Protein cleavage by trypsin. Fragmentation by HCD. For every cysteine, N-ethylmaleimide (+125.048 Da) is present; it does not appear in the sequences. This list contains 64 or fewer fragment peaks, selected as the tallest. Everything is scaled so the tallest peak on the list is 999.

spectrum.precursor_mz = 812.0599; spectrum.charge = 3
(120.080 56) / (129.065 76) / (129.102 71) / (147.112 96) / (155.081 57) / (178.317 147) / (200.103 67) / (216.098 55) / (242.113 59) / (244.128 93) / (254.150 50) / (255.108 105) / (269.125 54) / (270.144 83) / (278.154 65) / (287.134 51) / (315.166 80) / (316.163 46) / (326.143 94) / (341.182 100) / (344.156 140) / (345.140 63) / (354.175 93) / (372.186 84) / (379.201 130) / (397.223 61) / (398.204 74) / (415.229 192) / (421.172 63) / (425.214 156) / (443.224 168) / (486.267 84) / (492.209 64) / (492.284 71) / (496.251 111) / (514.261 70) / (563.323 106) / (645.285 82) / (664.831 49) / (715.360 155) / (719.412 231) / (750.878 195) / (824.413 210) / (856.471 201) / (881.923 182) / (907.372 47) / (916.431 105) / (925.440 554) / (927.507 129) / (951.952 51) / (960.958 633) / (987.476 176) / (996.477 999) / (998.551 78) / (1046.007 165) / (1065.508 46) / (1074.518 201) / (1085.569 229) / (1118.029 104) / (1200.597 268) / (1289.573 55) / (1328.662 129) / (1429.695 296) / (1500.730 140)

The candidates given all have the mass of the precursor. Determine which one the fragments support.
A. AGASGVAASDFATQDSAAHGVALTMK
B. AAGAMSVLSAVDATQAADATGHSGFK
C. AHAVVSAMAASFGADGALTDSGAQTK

(A)
How many b and y ions match? 31 for A, 3 for B and 5 for C.

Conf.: 99%
Ion assignments: y1+ at 147.11; y2+ at 278.15; y3+ at 379.20; y4+ at 492.28; y5+ at 563.32; y7+ at 719.41; y8+ at 856.47; y9+ at 927.51; y10+ at 998.55; y11+ at 1085.57; y12+ at 1200.60; y13+ at 1328.66; y13++ at 664.83; y14+ at 1429.70; y14++ at 715.36; y15+ at 1500.73; y15++ at 750.88; y16++ at 824.41; y17++ at 881.92; y18++ at 925.44; y19++ at 960.96; y20++ at 996.48; y21++ at 1046.01; y22++ at 1074.52; y23++ at 1118.03; b2+ at 129.07; b3+ at 200.10; b4+ at 287.13; b5+ at 344.16; b6+ at 443.22; b7+ at 514.26; y1-H2O+ at 129.10; y19-H2O++ at 951.95; y20-H2O++ at 987.48; y22-H2O++ at 1065.51; b4-H2O+ at 269.13; b5-H2O+ at 326.14; b6-H2O+ at 425.21; b7-H2O+ at 496.25; a5+ at 316.16; a6+ at 415.23; a7+ at 486.27; int GAS at 216.10; int SGV at 244.13; int ASGV at 315.17; int TQD at 345.14; int ASDF at 421.17; Imm-F at 120.08